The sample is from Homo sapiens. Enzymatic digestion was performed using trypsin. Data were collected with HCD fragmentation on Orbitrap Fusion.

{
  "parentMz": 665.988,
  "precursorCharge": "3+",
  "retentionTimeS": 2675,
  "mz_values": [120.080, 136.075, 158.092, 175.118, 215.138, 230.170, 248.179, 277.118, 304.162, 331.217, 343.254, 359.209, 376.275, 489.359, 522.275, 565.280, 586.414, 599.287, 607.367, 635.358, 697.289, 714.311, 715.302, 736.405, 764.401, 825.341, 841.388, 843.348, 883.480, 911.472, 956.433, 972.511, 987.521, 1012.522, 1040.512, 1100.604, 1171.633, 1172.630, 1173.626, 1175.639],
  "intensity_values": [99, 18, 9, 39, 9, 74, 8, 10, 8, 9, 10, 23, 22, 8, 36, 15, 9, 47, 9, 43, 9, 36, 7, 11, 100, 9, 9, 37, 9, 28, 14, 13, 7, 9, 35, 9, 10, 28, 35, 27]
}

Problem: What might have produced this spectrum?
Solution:
- [+229.1629]-EYLEFEIEN[+0.9840]GTHER (confidence 0.99)

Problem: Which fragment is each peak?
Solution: immonium F 120.08; immonium Y 136.08; y1-NH3 158.09; y1 175.12; tag ion 230.17; int. EF 277.12; y2 304.16; a1 331.22; b1 359.21; b2 522.28; y5 599.29; a3 607.37; b3 635.36; y6-NH3 697.29; y6 714.31; a4 736.41; b4 764.40; y7-H2O 825.34; y7 843.35; b5 911.47; y8 956.43; a6 1012.52; b6 1040.51

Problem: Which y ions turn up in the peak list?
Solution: y1, y2, y5, y6, y7 and y8.

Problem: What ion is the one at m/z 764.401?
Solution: m/z 764.401 is due to b4, that is, the first 4 residues (EYLE), charge 1+.

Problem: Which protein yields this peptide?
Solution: Pre-mRNA-processing factor 39 (PRPF39, Q86UA1), residues 358 to 371.